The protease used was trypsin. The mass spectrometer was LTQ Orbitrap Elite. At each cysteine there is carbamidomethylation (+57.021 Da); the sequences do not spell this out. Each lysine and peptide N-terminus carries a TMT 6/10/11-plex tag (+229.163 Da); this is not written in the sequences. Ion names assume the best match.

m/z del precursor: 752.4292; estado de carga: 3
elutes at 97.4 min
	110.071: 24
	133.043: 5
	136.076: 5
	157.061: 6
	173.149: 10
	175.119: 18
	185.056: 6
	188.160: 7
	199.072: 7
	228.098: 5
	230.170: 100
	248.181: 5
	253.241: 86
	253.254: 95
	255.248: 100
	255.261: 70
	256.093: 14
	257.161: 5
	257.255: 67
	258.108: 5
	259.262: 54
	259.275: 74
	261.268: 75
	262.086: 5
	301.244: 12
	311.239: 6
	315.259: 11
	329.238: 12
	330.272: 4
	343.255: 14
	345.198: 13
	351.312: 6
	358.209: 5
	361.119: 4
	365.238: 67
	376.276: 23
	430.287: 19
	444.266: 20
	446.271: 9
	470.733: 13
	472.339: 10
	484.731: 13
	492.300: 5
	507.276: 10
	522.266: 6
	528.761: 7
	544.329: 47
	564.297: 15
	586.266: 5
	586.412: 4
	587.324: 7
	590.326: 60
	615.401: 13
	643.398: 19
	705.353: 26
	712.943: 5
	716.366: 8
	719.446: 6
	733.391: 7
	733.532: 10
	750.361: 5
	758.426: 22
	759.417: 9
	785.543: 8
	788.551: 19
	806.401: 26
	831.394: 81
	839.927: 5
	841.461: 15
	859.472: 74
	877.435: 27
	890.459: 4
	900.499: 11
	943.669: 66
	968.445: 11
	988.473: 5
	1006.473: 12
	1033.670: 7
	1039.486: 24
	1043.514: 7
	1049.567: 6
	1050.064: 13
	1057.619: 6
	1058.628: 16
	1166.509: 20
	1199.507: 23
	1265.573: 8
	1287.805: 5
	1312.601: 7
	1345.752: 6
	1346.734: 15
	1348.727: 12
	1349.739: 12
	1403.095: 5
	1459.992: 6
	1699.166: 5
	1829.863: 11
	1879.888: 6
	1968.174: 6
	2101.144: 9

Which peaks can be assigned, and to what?
376.276 y(1)+ +K, 733.532 y(2)+ +K, 943.669 y(4)+ +PL, 472.339 y(4)++, 712.943 y(8)++, 345.198 b(1)+ +D, 587.324 b(3)+ +LE, 716.366 b(4)+ +E, 831.394 b(5)+ +D, 968.445 b(6)+ +H, 484.731 b(6)++, 1039.486 b(7)+ +A, 1199.507 b(8)+ +C, 1312.601 b(9)+ +I, 430.287 a(2)+, 110.071 Imm-H, 133.043 Imm-C(cam), 230.170 intact tag

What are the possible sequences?
  DLEEDHACIPLKK - 0.99

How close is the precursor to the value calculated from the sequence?
We calculate m/z 752.4273, so the error is +2.6 ppm.

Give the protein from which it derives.
Elongation factor 2 (MGAL_10B026869, A0A8B6EYD8), residues 544 to 556.

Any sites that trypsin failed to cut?
After K12; 1 in total.